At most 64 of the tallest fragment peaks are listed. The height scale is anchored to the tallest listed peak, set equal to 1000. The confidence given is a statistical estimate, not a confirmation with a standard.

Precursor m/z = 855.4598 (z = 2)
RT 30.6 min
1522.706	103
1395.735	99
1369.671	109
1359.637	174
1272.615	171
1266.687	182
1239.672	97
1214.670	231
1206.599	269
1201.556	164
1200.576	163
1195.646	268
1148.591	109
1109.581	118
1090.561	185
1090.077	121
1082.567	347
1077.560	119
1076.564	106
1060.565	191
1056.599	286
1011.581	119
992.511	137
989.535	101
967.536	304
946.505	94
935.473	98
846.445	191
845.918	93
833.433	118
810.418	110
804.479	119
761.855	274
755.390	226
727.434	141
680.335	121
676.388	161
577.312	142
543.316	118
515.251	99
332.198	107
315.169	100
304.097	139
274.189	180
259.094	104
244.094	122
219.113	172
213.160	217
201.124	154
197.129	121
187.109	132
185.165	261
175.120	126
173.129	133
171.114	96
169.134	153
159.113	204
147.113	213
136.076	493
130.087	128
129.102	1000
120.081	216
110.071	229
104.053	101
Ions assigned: 175.120: y1 +R, 577.312: y5, 676.388: y6 +V, 804.479: y7 +K, 967.536: y8 +Y, 1082.567: y9 +D, 1195.646: y10 +L, 1266.687: y11 +A, 1395.735: y12 +E, 755.390: y13++ +N, 201.124: b2 +SL, 315.169: b3 +N, 515.251: b5 +EA, 173.129: a2, 846.445: precursor-H2O++, 104.053: Imm-M, 136.076: Imm-Y
Likeliest peptide: SLNEALDYKVGLMTR (0.90)
Modified residues: none; Elemental formula: C74H124N20O24S; Calculated monoisotopic mass: 1708.8818 Da; Error: +13.6 ppm; Intensity explained: 29%; Backbone bonds with an ion: 10 of 14; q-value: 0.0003; Protein: Tetrahydromethanopterin S-methyltransferase subunit A (or900, Q6LWY9); Protein positions: 201-215; Taxon: Methanococcus maripaludis; Stretches of unproven order: S1-L2, G11-T14

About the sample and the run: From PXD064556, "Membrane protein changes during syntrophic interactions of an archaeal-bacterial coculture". The study's record names Nitratidesulfovibrio vulgaris str. Hildenborough and Methanococcus maripaludis S2. Cleavage enzyme: trypsin. Mass spectrometer Orbitrap Exploris 480, fragmentation HCD.